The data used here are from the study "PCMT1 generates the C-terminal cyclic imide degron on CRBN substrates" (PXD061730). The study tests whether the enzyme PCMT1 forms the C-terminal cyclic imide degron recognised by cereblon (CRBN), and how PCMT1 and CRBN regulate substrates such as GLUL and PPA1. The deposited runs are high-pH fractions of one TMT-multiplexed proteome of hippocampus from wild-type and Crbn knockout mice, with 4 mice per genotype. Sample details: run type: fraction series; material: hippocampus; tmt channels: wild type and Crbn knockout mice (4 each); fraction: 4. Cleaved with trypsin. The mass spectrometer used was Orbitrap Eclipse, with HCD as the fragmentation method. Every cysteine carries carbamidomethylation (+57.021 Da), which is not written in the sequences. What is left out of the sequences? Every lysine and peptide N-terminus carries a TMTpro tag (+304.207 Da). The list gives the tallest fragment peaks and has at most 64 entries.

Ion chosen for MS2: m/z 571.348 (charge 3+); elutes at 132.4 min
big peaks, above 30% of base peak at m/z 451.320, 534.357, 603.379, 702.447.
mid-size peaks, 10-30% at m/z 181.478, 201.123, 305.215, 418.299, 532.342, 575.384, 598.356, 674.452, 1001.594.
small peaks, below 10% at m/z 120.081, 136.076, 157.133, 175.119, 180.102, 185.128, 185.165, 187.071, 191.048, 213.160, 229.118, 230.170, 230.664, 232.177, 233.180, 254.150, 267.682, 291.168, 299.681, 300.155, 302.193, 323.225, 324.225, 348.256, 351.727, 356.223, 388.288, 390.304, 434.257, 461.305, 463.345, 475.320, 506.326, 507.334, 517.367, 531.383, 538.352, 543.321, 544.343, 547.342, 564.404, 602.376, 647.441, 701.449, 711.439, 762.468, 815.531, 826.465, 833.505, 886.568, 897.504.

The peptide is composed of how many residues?
Residues: 11.

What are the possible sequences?
LGGAVLADIM(ox)K
ID confidence: 99%

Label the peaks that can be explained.
m/z 451.32: y1
m/z 598.36: y2
m/z 299.68: y2(2+)
m/z 711.44: y3
m/z 356.22: y3(2+)
m/z 826.47: y4
m/z 897.50: y5
m/z 418.30: b1
m/z 475.32: b2
m/z 532.34: b3
m/z 603.38: b4
m/z 702.45: b5
m/z 815.53: b6
m/z 886.57: b7
m/z 1001.59: b8
m/z 534.36: y2-64
m/z 267.68: y2-64(2+)
m/z 291.17: y2-17(2+)
m/z 647.44: y3-64
m/z 324.23: y3-64(2+)
m/z 762.47: y4-64
m/z 833.51: y5-64
m/z 390.30: a1
m/z 575.38: a4
m/z 674.45: a5
m/z 157.13: internal LA-28
m/z 185.13: internal LA
m/z 185.17: internal VL-28
m/z 187.07: internal AD
m/z 201.12: internal DI-28
m/z 213.16: internal VL
m/z 229.12: internal DI
m/z 300.16: internal LAD
m/z 305.22: intact tag

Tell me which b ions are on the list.
b1, b2, b3, b4, b5, b6, b7 and b8.

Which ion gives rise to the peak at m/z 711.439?
m/z 711.439 corresponds to y3, i.e. the last 3 residues (IMK), charge 1+.

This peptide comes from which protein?
Actin-related protein 2 (ACTR2, P61160, Homo sapiens), residues 356 to 366.

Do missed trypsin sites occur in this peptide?
It has none.